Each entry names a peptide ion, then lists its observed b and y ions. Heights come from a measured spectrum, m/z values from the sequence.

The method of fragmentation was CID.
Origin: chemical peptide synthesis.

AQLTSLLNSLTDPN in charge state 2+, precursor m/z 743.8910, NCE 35
230.114 | 36% y2
313.187 | 11% b3
345.140 | 23% y3
414.235 | 5% b4
446.188 | 18% y4
501.267 | 6% b5
559.272 | 35% y5
614.351 | 48% b6
646.304 | 53% y6
727.435 | 95% b7
760.347 | 100% y7
841.478 | 39% b8
873.431 | 75% y8
928.510 | 40% b9
986.515 | 13% y9
1041.594 | 34% b10
1073.547 | 34% y10
1142.642 | 48% b11
1174.595 | 14% y11
1257.668 | 86% b12
1354.721 | 4% b13

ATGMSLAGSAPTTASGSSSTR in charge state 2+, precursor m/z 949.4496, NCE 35
276.167 | 1% y2
361.154 | 1% b4
363.199 | 1% y3
448.186 | 1% b5
450.231 | 3% y4
526.254 | 2% y11(2+)
537.263 | 2% y5
561.270 | 2% b6
594.284 | 6% y6
605.289 | 1% y13(2+)
632.307 | 4% b7
669.318 | 1% y15(2+)
681.316 | 16% y7
689.329 | 2% b8
725.860 | 1% y16(2+)
752.353 | 9% y8
769.376 | 2% y17(2+)
776.361 | 14% b9
834.896 | 1% y18(2+)
847.398 | 15% b10
853.401 | 5% y9
863.407 | 4% y19(2+)
913.931 | 1% y20(2+)
954.449 | 1% y10
1045.498 | 1% b12
1051.501 | 100% y11
1122.539 | 28% y12
1146.546 | 2% b13
1209.571 | 14% y13
1217.583 | 4% b14
1266.592 | 44% y14
1304.615 | 2% b15
1337.629 | 20% y15
1361.637 | 1% b16
1448.669 | 1% b17
1450.713 | 3% y16
1535.701 | 1% b18
1537.745 | 2% y17
1622.733 | 1% b19
1668.786 | 1% y18
1723.780 | 1% b20

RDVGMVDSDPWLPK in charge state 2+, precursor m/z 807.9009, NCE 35
244.166 | 6% y2
272.135 | 1% b2
357.250 | 3% y3
371.204 | 1% b3
387.184 | 1% b7(2+)
428.225 | 1% b4
430.700 | 1% b8(2+)
479.237 | 1% y8(2+)
488.214 | 1% b9(2+)
528.772 | 1% y9(2+)
536.740 | 2% b10(2+)
543.329 | 1% y4
559.266 | 2% b5
594.292 | 1% y10(2+)
629.780 | 2% b11(2+)
640.382 | 74% y5
658.334 | 2% b6
672.337 | 1% y12(2+)
686.322 | 3% b12(2+)
729.850 | 1% y13(2+)
734.848 | 1% b13(2+)
755.409 | 2% y6
773.361 | 17% b7
842.441 | 8% y7
860.393 | 1% b8
957.468 | 2% y8
975.420 | 100% b9
1056.536 | 1% y9
1072.473 | 2% b10
1187.577 | 1% y10
1244.598 | 1% y11
1258.552 | 5% b11
1343.666 | 3% y12
1371.636 | 30% b12
1458.693 | 1% y13
1468.689 | 1% b13

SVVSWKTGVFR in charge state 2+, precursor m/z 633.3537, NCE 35
187.108 | 8% b2
286.176 | 8% b3
322.187 | 10% y2
354.214 | 4% y6(2+)
373.208 | 8% b4
421.256 | 4% y3
423.229 | 1% b8(2+)
447.253 | 11% y7(2+)
472.764 | 1% b9(2+)
478.277 | 35% y4
490.769 | 64% y8(2+)
540.303 | 100% y9(2+)
546.298 | 1% b10(2+)
559.287 | 3% b5
579.325 | 89% y5
589.838 | 6% y10(2+)
687.382 | 3% b6
707.420 | 73% y6
788.430 | 12% b7
845.452 | 2% b8
893.499 | 37% y7
944.520 | 4% b9
980.531 | 57% y8
1079.600 | 19% y9
1091.588 | 3% b10

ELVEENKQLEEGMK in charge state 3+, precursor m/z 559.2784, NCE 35
232.612 | 1% y4(2+)
243.134 | 16% b2
278.153 | 2% y2
297.134 | 9% y5(2+)
335.175 | 11% y3
342.202 | 7% b3
353.676 | 19% y6(2+)
421.716 | 6% b7(2+)
464.217 | 21% y4
471.245 | 8% b4
481.752 | 26% y8(2+)
485.746 | 7% b8(2+)
538.774 | 74% y9(2+)
542.288 | 38% b9(2+)
593.260 | 100% y5
600.288 | 3% b5
603.295 | 57% y10(2+)
667.816 | 97% y11(2+)
671.330 | 6% b11(2+)
706.344 | 66% y6
717.351 | 91% y12(2+)
834.403 | 19% y7
842.425 | 5% b7
970.484 | 10% b8

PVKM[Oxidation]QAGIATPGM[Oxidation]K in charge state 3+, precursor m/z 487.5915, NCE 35
147.113 | 2% y1
163.115 | 1% b3(2+)
176.088 | 1% y3(2+)
197.128 | 11% b2
224.615 | 7% y4(2+)
275.139 | 7% y5(2+)
294.148 | 3% y2
300.662 | 7% b5(2+)
310.657 | 4% y6(2+)
325.223 | 13% b3
336.181 | 20% b6(2+)
351.170 | 15% y3
364.692 | 14% b7(2+)
367.199 | 6% y7(2+)
421.234 | 65% b8(2+)
431.229 | 7% y9(2+)
448.222 | 83% y4
456.752 | 25% b9(2+)
472.259 | 15% b4
495.258 | 1% y10(2+)
507.276 | 15% b10(2+)
549.270 | 49% y5
568.776 | 9% y11(2+)
584.313 | 12% b12(2+)
600.317 | 23% b5
620.307 | 100% y6
632.823 | 67% y12(2+)
657.831 | 12% b13(2+)
671.354 | 7% b6
682.357 | 26% y13(2+)
728.376 | 11% b7
733.391 | 12% y7
790.413 | 32% y8
841.460 | 8% b8
861.450 | 2% y9
912.497 | 3% b9
989.508 | 1% y10
1013.545 | 2% b10
1136.544 | 1% y11
1167.619 | 1% b12